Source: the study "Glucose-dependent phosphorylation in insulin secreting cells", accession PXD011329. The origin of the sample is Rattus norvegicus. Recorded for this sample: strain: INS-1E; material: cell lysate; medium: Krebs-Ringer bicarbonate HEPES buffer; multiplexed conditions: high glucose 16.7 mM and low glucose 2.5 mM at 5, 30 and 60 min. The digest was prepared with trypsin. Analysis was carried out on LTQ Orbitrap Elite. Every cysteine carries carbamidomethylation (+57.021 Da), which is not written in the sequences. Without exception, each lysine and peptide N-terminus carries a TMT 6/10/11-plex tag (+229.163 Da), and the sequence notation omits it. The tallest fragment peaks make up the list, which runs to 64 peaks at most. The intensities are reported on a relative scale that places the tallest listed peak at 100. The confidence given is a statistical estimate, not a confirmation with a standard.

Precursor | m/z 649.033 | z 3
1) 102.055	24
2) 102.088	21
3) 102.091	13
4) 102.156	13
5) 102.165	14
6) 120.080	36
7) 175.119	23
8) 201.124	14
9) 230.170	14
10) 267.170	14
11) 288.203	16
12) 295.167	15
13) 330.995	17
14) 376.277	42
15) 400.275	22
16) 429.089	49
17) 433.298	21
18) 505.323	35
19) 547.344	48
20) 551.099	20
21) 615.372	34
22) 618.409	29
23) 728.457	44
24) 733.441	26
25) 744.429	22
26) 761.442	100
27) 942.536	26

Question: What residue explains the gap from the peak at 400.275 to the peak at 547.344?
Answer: They sit 147.069 apart, and that matches phenylalanine (F) (residue mass 147.068).

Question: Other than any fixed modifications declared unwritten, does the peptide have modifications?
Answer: No, there is none to report.

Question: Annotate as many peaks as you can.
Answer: y1 +R 175.119; y2 +I 288.203; y6 744.429; y8 +PT 942.536; b2 +AV 400.275; b3 +F 547.344; b5 +VD 761.442; a5 733.441; imm(E) 102.055; imm(F) 120.080; whole tag 230.170

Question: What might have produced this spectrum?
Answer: {"AVFVDLEPTVIDEIR": 0.99}

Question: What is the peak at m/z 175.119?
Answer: Identity of m/z 175.119: y1 - the last residue (R), charge 1+.